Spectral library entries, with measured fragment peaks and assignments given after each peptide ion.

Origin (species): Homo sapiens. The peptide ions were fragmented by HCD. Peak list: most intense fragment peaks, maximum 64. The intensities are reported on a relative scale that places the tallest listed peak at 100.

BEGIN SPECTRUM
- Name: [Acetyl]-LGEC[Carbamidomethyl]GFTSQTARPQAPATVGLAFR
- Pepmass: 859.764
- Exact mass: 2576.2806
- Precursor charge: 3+
* 129.102/4
* 130.086/4
* 136.075/4
* 139.648/3
* 143.117/3
* 175.118/7 y1
* 187.070/4 GE internal
* 187.143/83
* 199.179/10
* 215.138/33
* 215.156/4
* 227.174/10
* 258.606/4
* 265.125/5
* 272.159/9 ATV internal
* 294.949/5
* 297.154/5 PQA internal
* 464.957/5
* 502.194/7 b4
* 541.205/10 b5-H2O
* 559.217/31 b5
* 563.325/5 y5
* 614.343/8 y12²⁺
* 617.336/6
* 628.305/5
* 650.378/6
* 678.287/6
* 692.400/36 y13²⁺
* 692.886/31
* 727.912/22 y14²⁺
* 763.441/6 y7
* 778.429/31 y15²⁺
* 788.724/11
* 826.087/5
* 842.465/27 y16²⁺
* 854.933/6
* 885.977/58 y17²⁺
* 931.532/29 y9
* 936.505/100 y18²⁺
* 1005.948/8
* 1010.036/40 y19²⁺
* 1029.551/8 y20-H2O²⁺
* 1038.552/68 y20²⁺
* 1089.045/49
* 1105.201/6
* 1153.564/20
* 1173.571/18
* 1176.034/7
* 1176.533/17
* 1182.082/93
* 1184.063/11
* 1227.682/33 y12
END SPECTRUM
Estimated confidence: 99%

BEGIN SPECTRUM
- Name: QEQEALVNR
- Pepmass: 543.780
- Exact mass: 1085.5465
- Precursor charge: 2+
* 129.067/3
* 129.103/3
* 175.120/15 y1
* 195.078/9
* 208.047/3
* 208.066/39
* 210.081/7
* 212.105/14
* 213.088/10
* 213.994/11
* 230.013/8
* 230.115/11 a2
* 231.021/11
* 232.005/4
* 240.100/24 b2-H2O
* 241.084/24 b2-NH3
* 255.021/17
* 255.993/7
* 258.110/23 b2
* 271.016/7
* 272.138/4 y2-NH3
* 273.031/3
* 275.011/11
* 288.043/3
* 289.026/12
* 289.165/27 y2
* 312.120/3
* 317.022/20
* 329.148/4 QEA internal
* 366.980/20
* 368.159/7 b3-H2O
* 369.144/26 b3-NH3
* 388.233/33 y3
* 405.728/3
* 406.227/9 y7-H2O²⁺
* 422.036/3
* 423.068/25
* 453.982/9
* 455.971/3
* 468.982/3
* 483.957/3
* 484.951/3
* 496.997/8
* 497.204/4 b4-H2O
* 498.185/17 b4-NH3
* 501.320/41 y4
* 501.717/6
* 510.751/3
* 525.773/9
* 526.270/11
* 526.766/3
* 529.787/3
* 534.780/100 precursor-H2O²⁺
* 535.774/10
* 568.241/3 b5-H2O
* 569.223/8 b5-NH3
* 572.356/48 y5
* 701.398/40 y6
* 788.424/9
* 811.449/3 y7-H2O
* 812.439/15 y7-NH3
* 829.459/42 y7
* 958.505/8 y8
* 959.490/2
END SPECTRUM
Estimated confidence: 90%